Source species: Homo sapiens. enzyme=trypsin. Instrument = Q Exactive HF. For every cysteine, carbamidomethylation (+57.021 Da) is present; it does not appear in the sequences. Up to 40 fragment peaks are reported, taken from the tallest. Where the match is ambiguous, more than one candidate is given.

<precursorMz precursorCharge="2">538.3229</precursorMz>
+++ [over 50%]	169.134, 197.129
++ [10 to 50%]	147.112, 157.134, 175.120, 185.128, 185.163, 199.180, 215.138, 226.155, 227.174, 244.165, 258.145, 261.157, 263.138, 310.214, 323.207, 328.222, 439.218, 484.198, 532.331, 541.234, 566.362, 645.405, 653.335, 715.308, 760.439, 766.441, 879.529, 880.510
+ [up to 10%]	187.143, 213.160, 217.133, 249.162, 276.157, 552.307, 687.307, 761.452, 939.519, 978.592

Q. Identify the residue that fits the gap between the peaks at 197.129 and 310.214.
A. The gap comes to 113.085. The residue that fits is leucine or isoleucine (L/I), residue mass 113.084.

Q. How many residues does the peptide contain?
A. 9 amino acid residues.

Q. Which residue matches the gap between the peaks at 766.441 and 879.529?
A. The observed gap, 113.088, agrees with the residue mass of leucine or isoleucine (L/I), 113.084.

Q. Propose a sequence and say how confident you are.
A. PVLLTLYEK (confidence 99%)

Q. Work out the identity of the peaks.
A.
147.112,y1
276.157,y2
439.218,y3
552.307,y4
766.441,y6
879.529,y7
978.592,y8
197.129,b2
310.214,b3
258.145,y2-H2O
169.134,a2
213.160,VL internal
328.222,LLT internal

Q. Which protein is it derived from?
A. Protein DOP1B (DOP1B, Q9Y3R5), residues 123 to 131.

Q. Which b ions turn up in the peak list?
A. b2 and b3.

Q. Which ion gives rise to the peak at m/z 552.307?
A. m/z 552.307 corresponds to y4, i.e. the last 4 residues (LYEK), charge 1+.